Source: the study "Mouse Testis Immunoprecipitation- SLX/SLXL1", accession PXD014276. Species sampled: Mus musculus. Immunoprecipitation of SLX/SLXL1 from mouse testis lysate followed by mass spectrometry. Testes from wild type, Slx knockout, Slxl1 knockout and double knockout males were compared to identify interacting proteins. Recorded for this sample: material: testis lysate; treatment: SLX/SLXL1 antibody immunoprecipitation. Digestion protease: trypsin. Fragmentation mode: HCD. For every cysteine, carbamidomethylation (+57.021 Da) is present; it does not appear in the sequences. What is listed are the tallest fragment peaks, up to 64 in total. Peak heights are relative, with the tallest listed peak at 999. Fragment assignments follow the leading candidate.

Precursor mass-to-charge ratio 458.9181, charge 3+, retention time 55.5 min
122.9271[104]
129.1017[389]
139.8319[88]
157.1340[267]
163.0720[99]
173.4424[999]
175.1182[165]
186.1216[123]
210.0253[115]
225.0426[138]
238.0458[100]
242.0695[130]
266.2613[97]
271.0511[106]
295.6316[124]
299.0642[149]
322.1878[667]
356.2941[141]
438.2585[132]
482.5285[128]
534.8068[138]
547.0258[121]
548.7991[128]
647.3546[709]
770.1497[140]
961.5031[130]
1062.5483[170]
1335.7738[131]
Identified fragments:
175.12 y1 +R
322.19 y2 +F
647.35 y5 +PLD
961.50 y8 +EGK
1062.55 y9 +T
157.13 a2
Match: IAQTEGKPLDFR [90%]
Formula: C61H99N17O19
Precursor error: +1.6 ppm
Explained intensity: 36%
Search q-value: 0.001
From protein: Serine protease 55 (Prss55, Q14BX2)
Position in protein: 264-275
Organism: Mus musculus
Order taken from the database: I1-Q3, E5-K7, P8-D10